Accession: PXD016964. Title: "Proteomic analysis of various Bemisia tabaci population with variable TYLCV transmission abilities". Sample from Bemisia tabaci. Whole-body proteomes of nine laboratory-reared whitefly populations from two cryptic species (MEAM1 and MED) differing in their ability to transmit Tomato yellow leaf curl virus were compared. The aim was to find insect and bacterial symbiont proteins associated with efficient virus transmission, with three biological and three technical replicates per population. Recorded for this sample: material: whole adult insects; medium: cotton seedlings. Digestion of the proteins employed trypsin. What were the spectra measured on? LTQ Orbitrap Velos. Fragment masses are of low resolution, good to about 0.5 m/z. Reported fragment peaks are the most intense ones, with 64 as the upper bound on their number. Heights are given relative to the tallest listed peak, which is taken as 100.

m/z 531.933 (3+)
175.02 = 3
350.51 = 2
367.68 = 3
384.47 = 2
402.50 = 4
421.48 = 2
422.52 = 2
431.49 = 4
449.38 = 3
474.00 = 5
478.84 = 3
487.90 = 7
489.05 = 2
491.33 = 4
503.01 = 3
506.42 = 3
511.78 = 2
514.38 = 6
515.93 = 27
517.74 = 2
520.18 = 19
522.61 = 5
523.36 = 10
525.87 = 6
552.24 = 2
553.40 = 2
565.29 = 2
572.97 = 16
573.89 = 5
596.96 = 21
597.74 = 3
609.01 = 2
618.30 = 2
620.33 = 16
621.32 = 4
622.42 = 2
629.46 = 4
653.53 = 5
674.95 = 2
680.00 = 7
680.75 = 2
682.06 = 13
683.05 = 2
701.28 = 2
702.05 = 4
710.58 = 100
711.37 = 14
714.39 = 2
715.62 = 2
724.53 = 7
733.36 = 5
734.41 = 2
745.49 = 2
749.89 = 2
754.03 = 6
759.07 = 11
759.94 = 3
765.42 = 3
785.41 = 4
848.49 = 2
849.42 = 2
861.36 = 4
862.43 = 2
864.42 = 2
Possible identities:
- SSGGLSKDEIENMVK	0.99
Explained intensity: 48%
Bond coverage: 11 of 14
Measured neutral mass: 1592.777 Da
Residues the ladder does not order: K7-E9, N12-M13
Peak labels:
175.02	b2
487.90	b10²⁺
491.33	y4
553.40	y9²⁺
596.96	y10²⁺
620.33	y5
621.32	y5 13C
653.53	y11²⁺
674.95	b13²⁺
682.06	y12²⁺
710.58	y13²⁺
724.53	b14²⁺
733.36	y6
734.41	y6 13C
754.03	y14²⁺
861.36	b9